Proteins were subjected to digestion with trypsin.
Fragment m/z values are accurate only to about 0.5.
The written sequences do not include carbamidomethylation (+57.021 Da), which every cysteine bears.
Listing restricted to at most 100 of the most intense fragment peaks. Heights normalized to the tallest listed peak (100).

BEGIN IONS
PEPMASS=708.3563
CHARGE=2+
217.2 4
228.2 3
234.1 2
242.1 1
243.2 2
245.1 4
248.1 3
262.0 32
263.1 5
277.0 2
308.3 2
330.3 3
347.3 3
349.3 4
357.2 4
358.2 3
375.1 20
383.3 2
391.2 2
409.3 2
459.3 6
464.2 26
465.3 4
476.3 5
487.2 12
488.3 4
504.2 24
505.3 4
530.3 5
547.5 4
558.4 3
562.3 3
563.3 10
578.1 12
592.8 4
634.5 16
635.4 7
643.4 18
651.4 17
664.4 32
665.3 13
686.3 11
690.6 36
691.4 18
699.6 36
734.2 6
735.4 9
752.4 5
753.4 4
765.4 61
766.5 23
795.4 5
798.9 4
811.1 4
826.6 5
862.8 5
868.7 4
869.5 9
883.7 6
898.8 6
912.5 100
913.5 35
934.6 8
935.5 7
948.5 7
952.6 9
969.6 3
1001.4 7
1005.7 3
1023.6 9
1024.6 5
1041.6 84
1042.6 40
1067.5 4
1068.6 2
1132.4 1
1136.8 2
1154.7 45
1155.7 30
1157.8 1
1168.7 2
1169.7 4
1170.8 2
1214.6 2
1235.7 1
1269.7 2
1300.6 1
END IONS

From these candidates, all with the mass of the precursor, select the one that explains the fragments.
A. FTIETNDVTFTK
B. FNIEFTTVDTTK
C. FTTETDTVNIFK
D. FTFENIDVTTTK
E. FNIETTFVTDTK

Choose B, FNIEFTTVDTTK.

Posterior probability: 99%
Marked peaks:
m/z 248.1: y2
m/z 349.3: y3
m/z 464.2: y4
m/z 563.3: y5
m/z 664.4: y6
m/z 765.4: y7
m/z 912.5: y8
m/z 1041.6: y9
m/z 1154.7: y10
m/z 578.1: y10^2
m/z 262.0: b2
m/z 375.1: b3
m/z 504.2: b4
m/z 651.4: b5
m/z 752.4: b6
m/z 952.6: b8
m/z 1067.5: b9
m/z 1168.7: b10
m/z 1269.7: b11
m/z 1023.6: y9-H2O
m/z 245.1: b2-NH3
m/z 357.2: b3-H2O
m/z 487.2: b4-NH3
m/z 735.4: b6-NH3
m/z 934.6: b8-H2O
m/z 234.1: a2
m/z 347.3: a3
m/z 476.3: a4
m/z 699.6: precursor-H2O^2
m/z 465.3: y4 13C
m/z 488.3: b4-NH3 13C
m/z 505.3: b4 13C
m/z 665.3: y6 13C
m/z 766.5: y7 13C
m/z 913.5: y8 13C
m/z 1042.6: y9 13C
m/z 1068.6: b9 13C
m/z 1155.7: y10 13C